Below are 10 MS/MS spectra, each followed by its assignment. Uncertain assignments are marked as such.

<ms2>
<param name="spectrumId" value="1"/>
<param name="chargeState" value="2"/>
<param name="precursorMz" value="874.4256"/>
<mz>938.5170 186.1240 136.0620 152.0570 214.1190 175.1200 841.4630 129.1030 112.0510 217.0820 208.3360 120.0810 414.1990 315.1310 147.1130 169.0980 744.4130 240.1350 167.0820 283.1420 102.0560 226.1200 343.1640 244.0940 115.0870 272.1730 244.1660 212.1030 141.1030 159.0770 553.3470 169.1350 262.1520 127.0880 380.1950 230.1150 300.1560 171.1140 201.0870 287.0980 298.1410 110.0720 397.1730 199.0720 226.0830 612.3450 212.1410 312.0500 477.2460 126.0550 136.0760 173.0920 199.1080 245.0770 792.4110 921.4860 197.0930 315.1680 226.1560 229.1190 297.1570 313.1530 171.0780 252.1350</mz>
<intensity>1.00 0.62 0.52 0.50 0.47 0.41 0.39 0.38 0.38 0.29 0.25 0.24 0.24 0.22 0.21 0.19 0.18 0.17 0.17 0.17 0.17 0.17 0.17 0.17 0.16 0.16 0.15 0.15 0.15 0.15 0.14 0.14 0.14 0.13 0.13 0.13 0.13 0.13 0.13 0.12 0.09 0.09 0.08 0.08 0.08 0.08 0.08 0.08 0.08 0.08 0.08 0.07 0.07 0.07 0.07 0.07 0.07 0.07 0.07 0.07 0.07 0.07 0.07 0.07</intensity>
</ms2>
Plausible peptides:
  NVTGAT(+79.97)SVPPPNAMLAK: 0.60
  NVTGATS(+79.97)VPPPNAMLAK: 0.25
From protein: Histone deacetylation protein Rxt3 (NCU08417, V5INS1); Protein positions: 708-724; Species: Neurospora crassa
Fragment ions (best match):
- y9, 938.52
- a2, 186.12
- b2, 214.12
- y8, 841.46
- y1-H2O, 129.10
- y1, 147.11
- y7, 744.41
- internal PNA, 283.14
- internal TGA-H2O, 212.10
- internal PPNA, 380.20
- internal TGA, 230.12
- b3-NH3, 298.14
- internal PPPNA, 477.25
- y9-NH3, 921.49
- b2-NH3, 197.09
- b3, 315.17
- b3-H2O, 297.16

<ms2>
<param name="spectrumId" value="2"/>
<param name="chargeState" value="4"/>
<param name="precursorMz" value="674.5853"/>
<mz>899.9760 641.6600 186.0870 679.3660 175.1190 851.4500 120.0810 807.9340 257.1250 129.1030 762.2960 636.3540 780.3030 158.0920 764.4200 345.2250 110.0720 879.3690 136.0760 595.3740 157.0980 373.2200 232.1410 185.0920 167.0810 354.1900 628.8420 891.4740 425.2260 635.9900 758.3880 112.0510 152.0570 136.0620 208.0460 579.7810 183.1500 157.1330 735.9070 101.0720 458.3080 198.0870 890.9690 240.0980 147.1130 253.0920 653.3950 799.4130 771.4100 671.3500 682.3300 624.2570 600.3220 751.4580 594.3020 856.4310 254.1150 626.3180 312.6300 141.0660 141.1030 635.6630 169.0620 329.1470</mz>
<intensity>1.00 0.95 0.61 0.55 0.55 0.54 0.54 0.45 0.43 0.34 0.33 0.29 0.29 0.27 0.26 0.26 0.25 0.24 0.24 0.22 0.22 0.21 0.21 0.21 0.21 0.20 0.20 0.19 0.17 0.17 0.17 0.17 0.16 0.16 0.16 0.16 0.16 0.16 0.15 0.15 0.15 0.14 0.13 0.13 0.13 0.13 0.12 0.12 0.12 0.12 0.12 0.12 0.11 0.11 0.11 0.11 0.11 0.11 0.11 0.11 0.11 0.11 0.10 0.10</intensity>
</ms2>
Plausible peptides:
  RNT(+79.97)ATSSVPSSGITSSSSAALPPQRR: 0.85
  RNTAT(+79.97)SSVPSSGITSSSSAALPPQRR: 0.10
PTMs: phosphorylation on T3; Calculated monoisotopic mass: 2694.3086 Da; From protein: Longevity-assurance protein (NCU02468, Q7SG95); Protein positions: 19-44; Species: Neurospora crassa; Order not shown by the fragments: R1-T5, S6-V8, S15-R25
Fragment ions (best match):
- y18^2+, 899.98
- y13^2+, 679.37
- y1, 175.12
- y17^2+, 851.45
- y16^2+, 807.93
- y5-NH3, 636.35
- b7-H2O, 780.30
- y1-NH3, 158.09
- y15^2+, 764.42
- b8-H2O, 879.37
- internal PS-CO, 157.10
- internal PS, 185.09
- internal PS-H2O, 167.08
- b3-H3PO4, 354.19
- y12^2+, 628.84
- y18-NH3^2+, 891.47
- b4-H3PO4, 425.23
- y14^2+, 735.91
- immonium Q, 101.07
- y18-H2O^2+, 890.97
- b8-H3PO4, 799.41
- b14-H3PO4^2+, 671.35
- b5, 624.26
- y18^3+, 600.32
- b5^2+, 312.63
- internal PSSG, 329.15

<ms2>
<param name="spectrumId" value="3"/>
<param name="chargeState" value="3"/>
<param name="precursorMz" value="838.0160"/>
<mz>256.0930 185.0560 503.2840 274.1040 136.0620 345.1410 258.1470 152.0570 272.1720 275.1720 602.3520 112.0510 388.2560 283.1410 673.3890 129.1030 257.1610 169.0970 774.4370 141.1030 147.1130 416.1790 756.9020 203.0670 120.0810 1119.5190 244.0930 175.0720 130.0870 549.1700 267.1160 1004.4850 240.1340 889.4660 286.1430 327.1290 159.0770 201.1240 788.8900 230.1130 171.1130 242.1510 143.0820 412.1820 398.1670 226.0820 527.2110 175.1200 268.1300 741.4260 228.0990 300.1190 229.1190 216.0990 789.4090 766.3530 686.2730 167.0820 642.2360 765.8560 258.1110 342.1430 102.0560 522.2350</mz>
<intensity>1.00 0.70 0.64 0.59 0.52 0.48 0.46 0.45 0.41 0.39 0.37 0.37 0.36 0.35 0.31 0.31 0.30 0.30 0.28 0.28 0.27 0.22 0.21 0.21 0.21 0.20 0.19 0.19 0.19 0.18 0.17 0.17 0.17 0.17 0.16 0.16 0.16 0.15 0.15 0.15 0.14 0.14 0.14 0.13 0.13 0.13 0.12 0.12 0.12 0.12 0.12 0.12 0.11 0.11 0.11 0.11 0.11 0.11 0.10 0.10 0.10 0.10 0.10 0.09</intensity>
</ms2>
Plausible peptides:
  DSAAASNS(+79.97)PTPANEDDDTAVDIQK: 0.65
  DSAAASNSPT(+79.97)PANEDDDTAVDIQK: 0.30
From protein: RRM domain-containing protein (NCU02286, Q7S583); Protein positions: 273-296; Species: Neurospora crassa
Fragment ions (best match):
- b3-H2O, 256.09
- b2-H2O, 185.06
- y4, 503.28
- b3, 274.10
- b4, 345.14
- y2-NH3, 258.15
- y2, 275.17
- y5, 602.35
- y3, 388.26
- internal PAN, 283.14
- y6, 673.39
- y1-H2O, 129.10
- y2-H2O, 257.16
- internal PA, 169.10
- y7, 774.44
- internal PA-CO, 141.10
- y1, 147.11
- b5, 416.18
- b2, 203.07
- y10, 1119.52
- internal NE, 244.09
- a2, 175.07
- y1-NH3, 130.09
- y9, 1004.49
- y8, 889.47
- internal AVD, 286.14
- b4-H2O, 327.13
- internal SA, 159.08
- internal DI-CO, 201.12
- internal SAA, 230.11
- internal AV, 171.11
- internal IQ, 242.15
- internal AA, 143.08
- internal PANE, 412.18
- b5-H2O, 398.17
- internal NE-H2O, 226.08
- internal PANED, 527.21
- internal DI, 229.12
- internal NE-CO, 216.10
- y14^2+ M+1, 766.35
- b8-H3PO4, 686.27
- internal PANEDD, 642.24
- y14^2+, 765.86
- immonium E, 102.06

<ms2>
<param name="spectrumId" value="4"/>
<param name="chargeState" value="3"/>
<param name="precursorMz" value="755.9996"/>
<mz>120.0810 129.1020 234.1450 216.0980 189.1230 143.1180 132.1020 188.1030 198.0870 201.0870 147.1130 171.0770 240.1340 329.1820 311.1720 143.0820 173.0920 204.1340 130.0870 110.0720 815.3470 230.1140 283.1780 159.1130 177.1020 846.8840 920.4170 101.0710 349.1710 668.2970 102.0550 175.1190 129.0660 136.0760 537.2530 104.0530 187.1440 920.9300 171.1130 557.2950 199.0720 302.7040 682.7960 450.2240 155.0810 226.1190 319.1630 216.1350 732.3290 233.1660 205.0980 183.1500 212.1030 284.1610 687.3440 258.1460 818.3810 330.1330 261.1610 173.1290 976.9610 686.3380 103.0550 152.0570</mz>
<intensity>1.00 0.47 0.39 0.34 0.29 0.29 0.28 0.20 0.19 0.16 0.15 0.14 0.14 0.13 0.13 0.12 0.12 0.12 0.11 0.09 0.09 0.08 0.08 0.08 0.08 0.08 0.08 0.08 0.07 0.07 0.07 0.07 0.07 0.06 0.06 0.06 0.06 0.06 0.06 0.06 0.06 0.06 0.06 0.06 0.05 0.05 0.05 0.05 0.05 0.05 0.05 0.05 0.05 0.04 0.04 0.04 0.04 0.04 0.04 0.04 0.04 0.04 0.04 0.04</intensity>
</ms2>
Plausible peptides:
  NTLFTQVANRNS(+79.97)GDMSTDSK: 0.98
PTMs: phosphorylation on S12; Calculated monoisotopic mass: 2264.9733 Da; From protein: Protein phosphatase 2C isoform beta (NCU00434, Q7RXS5); Protein positions: 99-118; Species: Neurospora crassa; Order not shown by the fragments: N1-T2, F4-D14
Fragment ions:
- immonium F, 120.08
- y1-H2O, 129.10
- y2, 234.15
- b2, 216.10
- internal VA-CO, 143.12
- a2, 188.10
- b2-H2O, 198.09
- y1, 147.11
- b3, 329.18
- b3-H2O, 311.17
- y1-NH3, 130.09
- internal TQ, 230.11
- y16-H3PO4^2+, 846.88
- y17-H3PO4^2+, 920.42
- immonium Q, 101.07
- y3, 349.17
- y6, 668.30
- y5, 537.25
- immonium M, 104.05
- internal VA, 171.11
- b2-NH3, 199.07
- y13-H3PO4^2+, 682.80
- y4, 450.22
- y2-H2O, 216.14
- y14-H3PO4^2+, 732.33
- internal LF-CO, 233.17
- internal TQ-H2O, 212.10
- b6-H2O, 687.34
- internal LF, 261.16
- y18-H3PO4^2+, 976.96

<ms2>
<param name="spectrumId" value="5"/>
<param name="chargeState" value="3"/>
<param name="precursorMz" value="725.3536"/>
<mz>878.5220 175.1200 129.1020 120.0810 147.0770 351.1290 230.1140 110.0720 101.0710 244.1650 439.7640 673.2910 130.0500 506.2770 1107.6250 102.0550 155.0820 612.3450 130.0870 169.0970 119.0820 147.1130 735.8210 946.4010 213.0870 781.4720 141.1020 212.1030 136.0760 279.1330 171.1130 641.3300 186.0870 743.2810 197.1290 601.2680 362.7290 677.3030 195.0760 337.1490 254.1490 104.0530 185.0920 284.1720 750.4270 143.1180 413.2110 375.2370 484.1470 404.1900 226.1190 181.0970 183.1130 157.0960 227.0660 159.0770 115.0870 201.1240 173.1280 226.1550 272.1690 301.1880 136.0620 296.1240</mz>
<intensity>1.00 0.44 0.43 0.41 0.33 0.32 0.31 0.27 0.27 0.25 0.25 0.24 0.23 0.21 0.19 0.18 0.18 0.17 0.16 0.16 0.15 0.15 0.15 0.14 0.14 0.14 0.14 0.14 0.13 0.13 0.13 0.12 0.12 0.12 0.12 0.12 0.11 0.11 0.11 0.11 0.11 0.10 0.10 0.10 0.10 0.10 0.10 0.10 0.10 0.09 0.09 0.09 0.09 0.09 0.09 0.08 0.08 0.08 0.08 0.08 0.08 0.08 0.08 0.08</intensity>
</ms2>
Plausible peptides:
  QDS(+79.97)MGGGQLITQPGPNLRPK: 0.90
PTMs: phosphorylation on S3; Calculated monoisotopic mass: 2173.0351 Da; From protein: Uncharacterized protein (NCU05010, Q7RWC8); Protein positions: 504-523; Species: Neurospora crassa; Order not shown by the fragments: Q1-I10, T11-Q12, P15-R18
Fragment ions:
- y8, 878.52
- y1-H2O, 129.10
- a1, 101.07
- y2, 244.17
- y8^2+, 439.76
- y10, 1107.63
- y1-NH3, 130.09
- y1, 147.11
- y7, 781.47
- b8-H3PO4, 743.28
- y6^2+, 362.73
- immonium M, 104.05
- b2-NH3, 227.07
- y2-H2O, 226.16

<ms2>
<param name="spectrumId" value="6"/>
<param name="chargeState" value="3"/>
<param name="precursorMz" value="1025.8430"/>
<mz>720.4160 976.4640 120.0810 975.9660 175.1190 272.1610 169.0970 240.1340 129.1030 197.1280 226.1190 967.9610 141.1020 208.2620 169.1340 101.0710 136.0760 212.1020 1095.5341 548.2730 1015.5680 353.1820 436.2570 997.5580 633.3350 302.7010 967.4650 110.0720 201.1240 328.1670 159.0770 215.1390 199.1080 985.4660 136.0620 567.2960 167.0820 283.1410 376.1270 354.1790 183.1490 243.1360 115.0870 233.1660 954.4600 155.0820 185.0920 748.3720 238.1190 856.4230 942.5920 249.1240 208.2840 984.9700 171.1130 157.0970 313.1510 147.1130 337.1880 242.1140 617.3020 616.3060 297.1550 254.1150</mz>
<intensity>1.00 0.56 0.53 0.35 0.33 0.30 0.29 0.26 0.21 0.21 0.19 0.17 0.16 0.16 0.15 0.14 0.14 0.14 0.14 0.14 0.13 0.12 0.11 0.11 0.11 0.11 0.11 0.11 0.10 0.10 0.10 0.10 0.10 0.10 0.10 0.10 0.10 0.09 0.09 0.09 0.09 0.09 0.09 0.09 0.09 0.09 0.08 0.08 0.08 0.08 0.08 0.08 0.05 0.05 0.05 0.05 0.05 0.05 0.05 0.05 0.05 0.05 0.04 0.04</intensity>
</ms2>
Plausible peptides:
  SAIFTNPAAPVMPSAGPAAGATPPT(+79.97)PPTHIR: 0.50
  SAIFTNPAAPVMPSAGPAAGAT(+79.97)PPTPPTHIR: 0.05
Fragment ions (best match):
- y6, 720.42
- immonium F, 120.08
- y1, 175.12
- b3, 272.16
- internal PAA, 240.13
- internal AGP, 226.12
- y9, 1095.53
- y9^2+, 548.27
- internal PAAPV, 436.26
- y9-H3PO4, 997.56
- immonium H, 110.07
- internal PVM, 328.17
- b2, 159.08
- internal PAAPVM, 567.30
- internal NPA, 283.14
- internal PPT(+79.97), 376.13
- internal NPAA, 354.18
- b9-NH3, 856.42
- internal TNP, 313.15
- internal PAAP, 337.19
- b6-H2O, 616.31
- internal AGPA, 297.16

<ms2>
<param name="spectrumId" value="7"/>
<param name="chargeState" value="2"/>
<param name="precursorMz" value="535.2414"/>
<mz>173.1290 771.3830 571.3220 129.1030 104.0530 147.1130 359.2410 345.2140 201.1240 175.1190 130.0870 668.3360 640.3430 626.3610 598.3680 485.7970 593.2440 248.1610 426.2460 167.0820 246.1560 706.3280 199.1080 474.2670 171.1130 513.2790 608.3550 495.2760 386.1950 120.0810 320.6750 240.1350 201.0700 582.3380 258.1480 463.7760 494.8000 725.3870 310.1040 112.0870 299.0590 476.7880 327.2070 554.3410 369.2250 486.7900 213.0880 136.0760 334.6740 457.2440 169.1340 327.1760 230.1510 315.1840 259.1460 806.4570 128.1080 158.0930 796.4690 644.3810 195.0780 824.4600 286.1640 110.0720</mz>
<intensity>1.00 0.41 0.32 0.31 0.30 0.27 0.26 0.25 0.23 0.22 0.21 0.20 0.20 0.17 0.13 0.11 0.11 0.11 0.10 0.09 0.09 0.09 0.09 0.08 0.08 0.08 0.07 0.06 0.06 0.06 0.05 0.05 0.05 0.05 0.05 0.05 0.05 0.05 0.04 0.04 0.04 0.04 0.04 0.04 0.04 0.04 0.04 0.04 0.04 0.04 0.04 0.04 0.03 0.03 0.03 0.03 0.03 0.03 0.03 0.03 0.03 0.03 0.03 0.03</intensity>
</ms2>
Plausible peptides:
  SLMS(+79.97)PDIAR: 0.99
PTMs: phosphorylation on S4; Calculated monoisotopic mass: 1068.4675 Da; From protein: Mitochondrial ribosomal protein subunit S4 (NCU10311, A7UXE7); Protein positions: 440-448; Species: Neurospora crassa; Order not shown by the fragments: S1-L2, M3-S4
Fragment ions:
- a2, 173.13
- y7-H3PO4, 771.38
- y5, 571.32
- immonium M, 104.05
- y3, 359.24
- b2, 201.12
- y1, 175.12
- y6-H3PO4, 640.34
- y2, 246.16
- y4, 474.27
- y7-H3PO4^2+, 386.20
- y6-H3PO4^2+, 320.68
- immonium R-NH3, 112.09
- internal PD, 213.09
- y4-NH3, 457.24
- y1-NH3, 158.09
- y5^2+, 286.16

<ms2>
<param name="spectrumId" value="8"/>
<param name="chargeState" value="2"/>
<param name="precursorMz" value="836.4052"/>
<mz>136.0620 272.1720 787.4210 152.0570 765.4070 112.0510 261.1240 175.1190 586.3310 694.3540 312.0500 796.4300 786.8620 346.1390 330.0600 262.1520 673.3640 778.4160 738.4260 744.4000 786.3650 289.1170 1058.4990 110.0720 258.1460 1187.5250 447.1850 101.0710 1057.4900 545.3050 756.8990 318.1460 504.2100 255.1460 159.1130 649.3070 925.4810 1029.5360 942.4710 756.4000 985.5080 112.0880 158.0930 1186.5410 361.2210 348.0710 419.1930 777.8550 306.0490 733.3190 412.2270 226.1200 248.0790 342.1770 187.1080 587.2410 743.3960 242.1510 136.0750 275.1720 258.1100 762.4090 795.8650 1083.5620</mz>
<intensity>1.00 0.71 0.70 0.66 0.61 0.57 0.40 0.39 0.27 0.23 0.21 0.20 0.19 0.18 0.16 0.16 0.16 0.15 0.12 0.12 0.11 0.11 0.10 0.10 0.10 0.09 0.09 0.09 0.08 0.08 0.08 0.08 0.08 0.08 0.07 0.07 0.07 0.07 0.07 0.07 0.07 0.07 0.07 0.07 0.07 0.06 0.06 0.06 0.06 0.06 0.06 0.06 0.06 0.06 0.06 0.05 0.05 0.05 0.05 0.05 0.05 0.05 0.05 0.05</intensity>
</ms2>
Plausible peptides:
  SVTTRPTS(+79.97)LNASTTR: 0.65
  SVTTRPTSLNAS(+79.97)TTR: 0.10
  SVTTRPT(+79.97)SLNASTTR: 0.10
From protein: Dynactin, 150 kDa isoform (ro-3, Q01397); Protein positions: 92-106; Species: Neurospora crassa
Fragment ions (best match):
- precursor-H3PO4^2+, 787.42
- y1, 175.12
- y7-H2O, 744.40
- b5, 545.31
- a2, 159.11
- y10-H3PO4, 1029.54
- immonium R-NH3, 112.09
- y1-NH3, 158.09
- b2, 187.11
- y7, 762.41

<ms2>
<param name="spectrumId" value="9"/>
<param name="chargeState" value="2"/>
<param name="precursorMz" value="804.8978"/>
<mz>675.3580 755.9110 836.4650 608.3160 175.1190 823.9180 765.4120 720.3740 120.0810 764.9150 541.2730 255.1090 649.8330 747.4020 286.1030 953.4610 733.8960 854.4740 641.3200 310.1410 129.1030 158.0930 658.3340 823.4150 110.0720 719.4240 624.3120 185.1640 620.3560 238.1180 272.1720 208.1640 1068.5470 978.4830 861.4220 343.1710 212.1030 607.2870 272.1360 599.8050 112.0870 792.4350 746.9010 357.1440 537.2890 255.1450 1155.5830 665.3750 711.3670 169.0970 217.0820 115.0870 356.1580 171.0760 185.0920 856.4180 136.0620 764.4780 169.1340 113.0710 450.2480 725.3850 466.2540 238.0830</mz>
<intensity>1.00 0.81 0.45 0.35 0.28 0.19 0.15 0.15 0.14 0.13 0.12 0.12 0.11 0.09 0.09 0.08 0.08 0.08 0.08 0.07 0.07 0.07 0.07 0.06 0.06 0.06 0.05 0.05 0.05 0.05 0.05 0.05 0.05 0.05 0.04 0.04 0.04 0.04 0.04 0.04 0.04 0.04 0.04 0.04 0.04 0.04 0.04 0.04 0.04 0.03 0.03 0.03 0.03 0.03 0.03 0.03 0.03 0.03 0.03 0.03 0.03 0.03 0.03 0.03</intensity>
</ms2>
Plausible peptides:
  VLT(+79.97)PTRADPFAANR: 0.90
PTMs: phosphorylation on T3; Calculated monoisotopic mass: 1607.7821 Da; From protein: U2 snRNP component prp10 (NCU03042, Q7SDG6); Protein positions: 138-151; Species: Neurospora crassa; Order not shown by the fragments: V1-T3, P4-R6, A7-D8, P9-N13
Fragment ions:
- y6, 675.36
- precursor-H3PO4^2+, 755.91
- b8-H3PO4, 836.47
- y11^2+, 608.32
- y1, 175.12
- immonium F, 120.08
- internal PTRAD, 541.27
- y12-H3PO4^2+, 649.83
- y1-NH3, 158.09
- y6-NH3, 658.33
- a2, 185.16
- y8, 861.42
- y3-NH3, 343.17
- y2-NH3, 272.14
- y11-NH3^2+, 599.81
- immonium R-NH3, 112.09

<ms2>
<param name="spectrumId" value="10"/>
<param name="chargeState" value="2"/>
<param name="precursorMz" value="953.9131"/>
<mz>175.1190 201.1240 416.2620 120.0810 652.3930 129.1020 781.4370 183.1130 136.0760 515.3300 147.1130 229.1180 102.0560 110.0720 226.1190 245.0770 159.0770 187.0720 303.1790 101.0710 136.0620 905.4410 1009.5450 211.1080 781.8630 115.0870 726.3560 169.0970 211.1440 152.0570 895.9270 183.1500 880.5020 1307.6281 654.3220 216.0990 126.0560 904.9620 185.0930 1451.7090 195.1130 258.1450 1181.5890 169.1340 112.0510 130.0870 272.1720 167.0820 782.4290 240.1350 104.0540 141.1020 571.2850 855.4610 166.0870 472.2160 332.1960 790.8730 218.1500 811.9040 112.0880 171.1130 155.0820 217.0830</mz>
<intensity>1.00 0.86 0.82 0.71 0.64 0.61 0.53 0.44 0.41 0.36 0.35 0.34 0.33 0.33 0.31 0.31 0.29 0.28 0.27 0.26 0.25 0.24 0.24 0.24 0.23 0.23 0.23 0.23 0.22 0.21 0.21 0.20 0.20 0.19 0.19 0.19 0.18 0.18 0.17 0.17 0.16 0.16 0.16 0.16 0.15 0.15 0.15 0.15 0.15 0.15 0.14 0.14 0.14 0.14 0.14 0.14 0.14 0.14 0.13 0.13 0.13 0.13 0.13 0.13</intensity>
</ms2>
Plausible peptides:
  EVEGSGS(+79.97)GDEVEHVLQR: 0.95
PTMs: phosphorylation on S7; Calculated monoisotopic mass: 1905.8106 Da; From protein: Frequency clock protein (frq, P19970); Protein positions: 679-695; Species: Neurospora crassa; Order not shown by the fragments: E1-V2, E3-S7, G8-D9
Fragment ions:
- y1, 175.12
- a2, 201.12
- y3, 416.26
- y5, 652.39
- y6, 781.44
- y4, 515.33
- b2, 229.12
- a1, 102.06
- immonium H, 110.07
- internal DE, 245.08
- internal EG-CO, 159.08
- internal EG, 187.07
- y2, 303.18
- immonium Q, 101.07
- y8, 1009.55
- b2-H2O, 211.11
- y14-H3PO4^2+, 726.36
- y7, 880.50
- y12-H3PO4, 1307.63
- y12-H3PO4^2+, 654.32
- y14-H3PO4, 1451.71
- y10, 1181.59
- y15-H3PO4^2+, 790.87
- immonium R-NH3, 112.09
- internal DE-CO, 217.08

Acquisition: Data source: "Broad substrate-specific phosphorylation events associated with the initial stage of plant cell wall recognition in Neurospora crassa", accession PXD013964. Sample from Neurospora crassa. Proteolytic enzyme: trypsin. The spectra were recorded on Q Exactive.